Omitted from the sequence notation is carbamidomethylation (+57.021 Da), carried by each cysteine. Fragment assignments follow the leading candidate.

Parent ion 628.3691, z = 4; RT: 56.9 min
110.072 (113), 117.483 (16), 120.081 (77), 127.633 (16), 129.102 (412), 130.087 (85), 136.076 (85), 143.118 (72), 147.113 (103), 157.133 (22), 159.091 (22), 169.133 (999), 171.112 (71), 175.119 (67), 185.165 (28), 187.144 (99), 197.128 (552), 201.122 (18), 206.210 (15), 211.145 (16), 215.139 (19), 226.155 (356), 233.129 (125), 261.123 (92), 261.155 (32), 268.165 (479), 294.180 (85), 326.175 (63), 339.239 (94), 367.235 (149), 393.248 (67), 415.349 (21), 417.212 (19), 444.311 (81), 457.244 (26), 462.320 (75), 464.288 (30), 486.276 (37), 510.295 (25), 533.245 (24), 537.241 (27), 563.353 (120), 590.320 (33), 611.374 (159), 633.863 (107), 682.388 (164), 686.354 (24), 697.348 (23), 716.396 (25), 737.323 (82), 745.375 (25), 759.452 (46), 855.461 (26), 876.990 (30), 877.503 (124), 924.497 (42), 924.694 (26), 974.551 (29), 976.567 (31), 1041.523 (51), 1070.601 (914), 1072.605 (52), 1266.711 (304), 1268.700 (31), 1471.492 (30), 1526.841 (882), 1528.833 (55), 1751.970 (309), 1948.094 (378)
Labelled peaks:
129.102 → y1-H2O
130.087 → y1-NH3
136.076 → imm. Y
143.118 → VA-CO internal
147.113 → y1
169.133 → a2
171.112 → VA internal
197.128 → b2
226.155 → PK internal
233.129 → PY-CO internal
261.123 → PY internal
268.165 → b3
294.180 → PVP internal
339.239 → a4
367.235 → b4
393.248 → VPVP internal
457.244 → PYPV internal
464.288 → b5
563.353 → b6
633.863 → y11++
682.388 → PVPKPY internal
759.452 → y6
974.551 → y17++
1070.601 → y9
1072.605 → y19++
1266.711 → y11
1526.841 → y13
1751.970 → y15
1948.094 → y17
Leading candidate: PVAVPVPVPKPYPVPVDRPYPVK
How sure: very high
Runners-up: nothing close
Mods: none
Molecular formula: C123H192N28O28
Monoisotopic mass: 2509.4461 Da
Mass error: +0.5 ppm
Explained intensity: 80%
From protein: Cuticular protein precursor (409002, A0A7M6UWI2)
Measured neutral mass: 2509.447 Da
Residues the ladder does not order: P1-V2, P7-V8, P9-K10, P11-Y12, P13-V14, P15-D17, R18-V22

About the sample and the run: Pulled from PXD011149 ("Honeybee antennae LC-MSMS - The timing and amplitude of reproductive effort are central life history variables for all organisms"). The sample was obtained from Apis mellifera. Digestion of the proteins employed trypsin. Mass spectrometer: Q Exactive.